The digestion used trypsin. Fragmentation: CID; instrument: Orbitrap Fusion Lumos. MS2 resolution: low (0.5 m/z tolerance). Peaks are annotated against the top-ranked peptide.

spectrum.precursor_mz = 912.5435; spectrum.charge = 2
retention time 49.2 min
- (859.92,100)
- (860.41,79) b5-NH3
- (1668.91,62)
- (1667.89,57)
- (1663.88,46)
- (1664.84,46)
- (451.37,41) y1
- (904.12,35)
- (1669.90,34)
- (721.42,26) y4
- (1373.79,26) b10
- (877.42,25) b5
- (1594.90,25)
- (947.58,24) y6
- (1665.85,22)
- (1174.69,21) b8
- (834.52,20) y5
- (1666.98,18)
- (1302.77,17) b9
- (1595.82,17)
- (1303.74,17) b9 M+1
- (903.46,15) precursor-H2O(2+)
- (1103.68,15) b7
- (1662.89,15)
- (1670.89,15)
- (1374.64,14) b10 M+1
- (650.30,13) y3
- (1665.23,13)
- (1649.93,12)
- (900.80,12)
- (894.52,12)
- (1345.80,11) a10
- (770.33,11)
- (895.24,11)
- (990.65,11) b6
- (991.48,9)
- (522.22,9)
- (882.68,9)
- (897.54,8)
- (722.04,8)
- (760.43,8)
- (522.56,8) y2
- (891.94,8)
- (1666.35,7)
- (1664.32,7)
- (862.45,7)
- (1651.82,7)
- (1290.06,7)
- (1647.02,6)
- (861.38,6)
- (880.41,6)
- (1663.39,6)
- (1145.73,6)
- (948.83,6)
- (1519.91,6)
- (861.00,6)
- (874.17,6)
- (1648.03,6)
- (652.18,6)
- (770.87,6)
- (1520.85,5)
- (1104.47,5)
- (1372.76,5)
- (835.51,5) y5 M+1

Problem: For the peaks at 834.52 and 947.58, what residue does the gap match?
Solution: Peak-to-peak difference 113.06; matches leucine or isoleucine (L/I), residue mass 113.08.

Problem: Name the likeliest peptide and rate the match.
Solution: [TMTpro]-ASREEILAQAK[TMTpro], very high, 99%

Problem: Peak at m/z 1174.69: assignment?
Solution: At m/z 1174.69 the ion is b8, which denotes the first 8 residues (ASREEILA), charge 1+.

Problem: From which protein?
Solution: Myosin-9 (MYH9, P35579), residues 1659 to 1669.